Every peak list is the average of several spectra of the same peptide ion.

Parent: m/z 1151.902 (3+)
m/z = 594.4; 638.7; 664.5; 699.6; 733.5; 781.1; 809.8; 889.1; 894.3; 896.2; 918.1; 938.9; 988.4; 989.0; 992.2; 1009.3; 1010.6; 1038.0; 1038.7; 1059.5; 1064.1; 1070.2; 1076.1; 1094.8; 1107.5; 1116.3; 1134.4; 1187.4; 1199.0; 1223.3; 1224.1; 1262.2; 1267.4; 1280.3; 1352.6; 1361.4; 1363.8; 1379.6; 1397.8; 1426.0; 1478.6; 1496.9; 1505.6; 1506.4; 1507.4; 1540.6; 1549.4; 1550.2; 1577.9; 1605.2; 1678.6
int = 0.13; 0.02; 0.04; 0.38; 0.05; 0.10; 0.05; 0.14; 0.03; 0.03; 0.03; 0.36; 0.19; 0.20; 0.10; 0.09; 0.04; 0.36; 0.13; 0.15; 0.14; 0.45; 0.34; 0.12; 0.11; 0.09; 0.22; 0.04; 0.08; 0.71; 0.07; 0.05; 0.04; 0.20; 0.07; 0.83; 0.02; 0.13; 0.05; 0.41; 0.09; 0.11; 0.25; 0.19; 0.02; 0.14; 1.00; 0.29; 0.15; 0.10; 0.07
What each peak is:
664.5 y5
1059.5 y9
1187.4 y10 +K
594.4 y10²⁺
1397.8 y12 +PI
699.6 y12²⁺
781.1 y13²⁺ +Y
938.9 y16²⁺ +TNT
989.0 y17²⁺ +V
1038.0 y18²⁺ +V
1094.8 y19²⁺ +I
1223.3 y21²⁺ +EQ
1361.4 y23²⁺ +YI
1426.0 y24²⁺ +E
1505.6 y25²⁺ +C(+57.02)
1549.4 y26²⁺ +S
1076.1 y27³⁺ +Q
733.5 b6
896.2 b7 +Y
1009.3 b8 +I
1379.6 b11 +EQI
1478.6 b12 +V
1577.9 b13 +V
1678.6 b14 +T
1134.4 b19²⁺
1496.9 y25-H2O²⁺
Peptide call: DLQSC(+57.02)EYIEQIVVTNTYPIKPQAVLEC(+57.02)DK (firm)
Calculated monoisotopic mass: 3452.6844 Da
Cleavages seen: 17 of 28
From protein: Ribose-phosphate pyrophosphokinase 1 (SPAC4A8.14, P41831)
Species: Schizosaccharomyces pombe
Residues whose order the peaks leave open: D1-L2, E9-Q10, N15-T16, P18-I19, P21-V24, L25-K29

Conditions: The sample was taken from Schizosaccharomyces pombe. Fragmentation method: CID. Low-resolution MS/MS; allow 0.5 m/z on fragment masses.